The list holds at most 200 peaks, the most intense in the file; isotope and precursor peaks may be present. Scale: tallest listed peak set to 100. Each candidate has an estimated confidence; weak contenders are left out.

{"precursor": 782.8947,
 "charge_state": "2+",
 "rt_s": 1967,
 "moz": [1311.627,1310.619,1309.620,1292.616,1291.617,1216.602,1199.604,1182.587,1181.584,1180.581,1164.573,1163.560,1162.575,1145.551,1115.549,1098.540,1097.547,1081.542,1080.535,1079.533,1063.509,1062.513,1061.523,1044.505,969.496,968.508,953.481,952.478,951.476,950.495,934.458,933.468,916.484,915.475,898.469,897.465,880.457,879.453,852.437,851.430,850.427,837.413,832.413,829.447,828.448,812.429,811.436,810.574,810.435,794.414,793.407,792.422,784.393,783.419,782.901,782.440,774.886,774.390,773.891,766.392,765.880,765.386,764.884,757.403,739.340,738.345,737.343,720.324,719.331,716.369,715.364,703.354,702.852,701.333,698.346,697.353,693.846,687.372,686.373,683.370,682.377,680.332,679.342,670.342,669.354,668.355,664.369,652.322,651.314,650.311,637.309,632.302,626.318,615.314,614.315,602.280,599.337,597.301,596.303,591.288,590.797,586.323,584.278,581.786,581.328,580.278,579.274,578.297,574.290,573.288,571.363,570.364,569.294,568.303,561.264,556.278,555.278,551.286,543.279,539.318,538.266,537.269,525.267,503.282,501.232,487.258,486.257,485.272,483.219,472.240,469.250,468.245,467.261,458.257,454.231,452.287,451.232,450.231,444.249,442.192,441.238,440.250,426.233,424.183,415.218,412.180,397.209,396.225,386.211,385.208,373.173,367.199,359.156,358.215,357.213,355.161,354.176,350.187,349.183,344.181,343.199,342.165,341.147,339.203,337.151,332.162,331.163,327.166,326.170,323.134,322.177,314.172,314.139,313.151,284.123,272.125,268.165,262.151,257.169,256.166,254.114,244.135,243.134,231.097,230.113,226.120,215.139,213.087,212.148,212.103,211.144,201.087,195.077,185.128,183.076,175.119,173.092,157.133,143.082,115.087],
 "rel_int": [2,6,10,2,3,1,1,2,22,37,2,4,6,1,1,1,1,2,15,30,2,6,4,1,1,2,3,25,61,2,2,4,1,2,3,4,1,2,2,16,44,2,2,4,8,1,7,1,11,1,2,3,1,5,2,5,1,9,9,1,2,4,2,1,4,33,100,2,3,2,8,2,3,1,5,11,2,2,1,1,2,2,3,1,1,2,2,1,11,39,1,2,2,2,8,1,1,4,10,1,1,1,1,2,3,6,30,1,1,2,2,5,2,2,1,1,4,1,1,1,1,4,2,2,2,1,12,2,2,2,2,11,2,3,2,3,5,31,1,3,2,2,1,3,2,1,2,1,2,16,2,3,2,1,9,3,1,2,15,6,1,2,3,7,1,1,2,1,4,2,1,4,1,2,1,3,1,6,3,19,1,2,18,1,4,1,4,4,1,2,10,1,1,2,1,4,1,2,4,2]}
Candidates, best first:
1. AALETQTLSAETSSR: firm, 99%
PTMs: none | Explained intensity: 84% | Source protein: Mucin-20 (MUC20, Q8N307) | Residues: 53-67 | Protein's organism: Homo sapiens | Residues whose order the peaks leave open: none
Peak identities:
115.087 a2
143.082 b2
157.133 int AL-CO
173.092 int AE-CO
175.119 y1
183.076 int AE-H2O
185.128 int AL
201.087 int AE
212.103 int TQ-H2O
213.087 int ET-H2O
215.139 int TL
230.113 int TQ
231.097 int ET
243.134 int LE
244.135 int LE isotope
256.166 b3
257.169 b3 isotope
262.151 y2
313.151 int TQT-H2O
314.172 int ALE
326.170 int LET-H2O
331.163 int TQT
341.147 int ETQ-H2O
343.199 int QTL
344.181 int LET
349.183 y3
350.187 y3 isotope
357.213 a4
358.215 a4 isotope
359.156 int ETQ
367.199 b4-H2O
385.208 b4
386.211 b4 isotope
415.218 int ALET
444.249 int TQTL
450.231 y4
451.232 y4 isotope
468.245 b5-H2O
469.250 b5-H2O isotope
472.240 int LETQ
486.257 b5
487.258 b5 isotope
561.264 y5-H2O
579.274 y5
580.278 y5 isotope
581.786 y11-H2O^2+
586.323 a6
590.797 y11^2+
596.303 b6-H2O
597.301 b6-H2O isotope
614.315 b6
615.314 b6 isotope
632.302 y6-H2O
650.311 y6
651.314 y6 isotope
652.322 y6 2nd isotope
687.372 a7
697.353 b7-H2O
702.852 y13-H2O^2+
703.354 y13-H2O^2+ isotope
715.364 b7
716.369 b7 isotope
719.331 y7-H2O
737.343 y7
738.345 y7 isotope
773.891 precursor-H2O^2+
774.390 precursor-H2O^2+ isotope
774.886 precursor-H2O^2+ 2nd isotope
810.435 b8-H2O
811.436 b8-H2O isotope
828.448 b8
829.447 b8 isotope
832.413 y8-H2O
850.427 y8
851.430 y8 isotope
852.437 y8 2nd isotope
897.465 b9-H2O
898.469 b9-H2O isotope
915.475 b9
916.484 b9 isotope
933.468 y9-H2O
951.476 y9
952.478 y9 isotope
953.481 y9 2nd isotope
968.508 b10-H2O
969.496 b10-NH3
1061.523 y10-H2O
1062.513 y10-NH3
1063.509 y10-NH3 isotope
1079.533 y10
1080.535 y10 isotope
1081.542 y10 2nd isotope
1097.547 b11-H2O
1115.549 b11
1162.575 y11-H2O
1163.560 y11-NH3
1164.573 y11-NH3 isotope
1180.581 y11
1181.584 y11 isotope
1182.587 y11 2nd isotope
1216.602 b12
1291.617 y12-H2O
1292.616 y12-H2O isotope
1309.620 y12
1310.619 y12 isotope
1311.627 y12 2nd isotope

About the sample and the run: Source species: Homo sapiens. The fragments were produced by HCD.